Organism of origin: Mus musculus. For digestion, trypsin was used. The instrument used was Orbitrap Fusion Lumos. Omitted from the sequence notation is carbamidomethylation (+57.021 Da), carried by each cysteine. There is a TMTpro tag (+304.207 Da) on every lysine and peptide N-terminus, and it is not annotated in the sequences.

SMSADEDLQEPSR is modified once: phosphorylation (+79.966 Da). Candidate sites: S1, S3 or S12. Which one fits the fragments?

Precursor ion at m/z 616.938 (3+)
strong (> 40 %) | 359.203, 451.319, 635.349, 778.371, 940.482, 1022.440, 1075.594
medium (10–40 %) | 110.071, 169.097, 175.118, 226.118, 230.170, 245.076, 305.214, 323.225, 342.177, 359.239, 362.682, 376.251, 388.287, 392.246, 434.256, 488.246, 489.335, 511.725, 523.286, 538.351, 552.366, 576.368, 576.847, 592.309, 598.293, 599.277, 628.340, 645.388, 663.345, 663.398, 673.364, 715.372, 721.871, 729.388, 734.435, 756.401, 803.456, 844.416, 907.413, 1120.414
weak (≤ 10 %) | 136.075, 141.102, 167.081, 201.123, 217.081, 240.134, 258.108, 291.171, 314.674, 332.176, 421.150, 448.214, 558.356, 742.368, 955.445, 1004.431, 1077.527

The modification is placed on S3, which gives SMS[Phospho]ADEDLQEPSR. A fit to b1 at 392.246 and b2 at 523.286 is obtained with S3 and not with S1. S3, not S12, is consistent with y3 at 359.203, y4 at 488.246 and y6 at 729.388.

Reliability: 99%
Fragment assignments: y1 = 175.118, y3 = 359.203, y4 = 488.246, y6 = 729.388, y7 = 844.416, b1 = 392.246, b2 = 523.286, b7 = 1120.414, y3-NH3 = 342.177, y5-H2O = 598.293, y5-NH3 = 599.277, y8-H2O = 955.445, b3-H3PO4 = 592.309, b4-H3PO4 = 663.345, b5-H3PO4 = 778.371, b6-H3PO4 = 907.413, b7-H3PO4 = 1022.440, tag ion = 305.214